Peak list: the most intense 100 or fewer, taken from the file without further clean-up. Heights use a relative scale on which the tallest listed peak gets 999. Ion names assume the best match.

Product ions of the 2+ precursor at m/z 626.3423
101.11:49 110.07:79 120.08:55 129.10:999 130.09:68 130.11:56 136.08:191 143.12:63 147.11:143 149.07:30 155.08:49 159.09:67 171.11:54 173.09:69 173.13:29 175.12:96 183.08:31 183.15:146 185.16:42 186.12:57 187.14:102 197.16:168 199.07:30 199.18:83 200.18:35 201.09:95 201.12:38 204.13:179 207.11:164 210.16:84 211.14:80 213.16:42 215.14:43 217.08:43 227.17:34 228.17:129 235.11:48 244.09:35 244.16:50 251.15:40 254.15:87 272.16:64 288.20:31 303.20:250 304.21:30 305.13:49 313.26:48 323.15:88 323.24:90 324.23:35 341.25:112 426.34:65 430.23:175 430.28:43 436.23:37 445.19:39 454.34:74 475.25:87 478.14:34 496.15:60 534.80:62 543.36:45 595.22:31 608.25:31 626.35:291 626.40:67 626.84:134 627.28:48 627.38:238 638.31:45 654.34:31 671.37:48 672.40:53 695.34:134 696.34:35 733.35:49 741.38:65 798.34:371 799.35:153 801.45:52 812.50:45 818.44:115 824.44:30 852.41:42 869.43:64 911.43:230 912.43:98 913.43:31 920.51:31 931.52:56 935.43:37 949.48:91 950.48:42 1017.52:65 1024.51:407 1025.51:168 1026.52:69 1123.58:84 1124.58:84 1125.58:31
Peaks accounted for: 147.11 y_1 | 204.13 y_2 | 303.20 y_3 | 475.25 y_5 | 638.31 y_6 | 695.34 y_7 | 798.34 y_8 | 911.43 y_9 | 1024.51 y_10 | 1123.58 y_11 | 228.17 b_2 | 341.25 b_3 | 454.34 b_4 | 949.48 b_9 | 129.10 y_1-H2O | 130.09 y_1-NH3 | 186.12 y_2-H2O | 210.16 b_2-H2O | 211.14 b_2-NH3 | 323.24 b_3-H2O | 324.23 b_3-NH3 | 101.11 a_1 | 200.18 a_2 | 313.26 a_3 | 426.34 a_4 | 626.35 prec²⁺ | 136.08 imm. Y | 130.11 y_1-H2O M+1 | 304.21 y_3 M+1 | 696.34 y_7 M+1 | 799.35 y_8 M+1 | 912.43 y_9 M+1 | 913.43 y_9 M+2 | 950.48 b_9 M+1 | 1025.51 y_10 M+1 | 1026.52 y_10 M+2 | 1124.58 y_11 M+1 | 1125.58 y_11 M+2
Peptide call: KVLICGYGDVGK (confidence 99%)
Mods: none
Molecular formula: C56H94N14O16S
Calculated monoisotopic mass: 1250.6693 Da
Cleavages seen: 10 of 11
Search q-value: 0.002
Precursor neutral mass: 1250.670 Da

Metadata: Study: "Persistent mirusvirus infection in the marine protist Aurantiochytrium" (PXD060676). Experimental condition: organism: Aurantiochytrium limacinum; strain: ATCC MYA-1381. Digestion enzyme: trypsin. Acquired on Orbitrap Fusion Lumos with HCD.